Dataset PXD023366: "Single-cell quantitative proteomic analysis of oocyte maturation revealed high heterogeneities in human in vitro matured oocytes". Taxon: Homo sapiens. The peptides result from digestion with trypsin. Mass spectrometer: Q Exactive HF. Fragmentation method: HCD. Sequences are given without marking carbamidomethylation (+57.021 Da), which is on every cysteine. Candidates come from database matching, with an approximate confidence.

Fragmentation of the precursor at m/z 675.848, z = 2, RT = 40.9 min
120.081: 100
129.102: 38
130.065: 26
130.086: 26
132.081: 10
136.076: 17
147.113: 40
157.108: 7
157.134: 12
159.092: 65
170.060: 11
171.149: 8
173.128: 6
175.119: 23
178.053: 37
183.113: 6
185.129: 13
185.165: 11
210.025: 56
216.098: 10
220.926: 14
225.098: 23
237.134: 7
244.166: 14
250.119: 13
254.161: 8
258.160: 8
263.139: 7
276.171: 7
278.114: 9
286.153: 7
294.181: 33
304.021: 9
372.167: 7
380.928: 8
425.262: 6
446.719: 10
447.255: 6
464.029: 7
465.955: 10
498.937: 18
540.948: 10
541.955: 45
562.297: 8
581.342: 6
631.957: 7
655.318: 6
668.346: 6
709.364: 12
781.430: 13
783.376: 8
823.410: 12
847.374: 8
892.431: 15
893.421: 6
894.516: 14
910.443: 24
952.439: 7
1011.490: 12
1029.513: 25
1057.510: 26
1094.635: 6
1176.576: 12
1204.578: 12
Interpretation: REIYFNSFFK
Estimated confidence: 99%
Backbone bonds with an ion: 7 of 9
From protein: NACHT, LRR and PYD domains-containing protein 11 (NLRP11, P59045)
Residues: 305-314
Neutral mass: 1349.681 Da
Residues the ladder does not order: R1-E2, I3-Y4
Fragment matches: 120.081 F immonium, 129.102 y1-H2O, 130.086 y1-NH3, 136.076 Y immonium, 147.113 y1, 276.171 y2-H2O, 286.153 b2, 294.181 y2, 446.719 b7-H2O++, 562.297 b4, 709.364 b5, 823.410 b6, 892.431 b7-H2O, 893.421 b7-NH3, 910.443 b7, 1029.513 a8, 1057.510 b8, 1176.576 y9-H2O, 1204.578 b9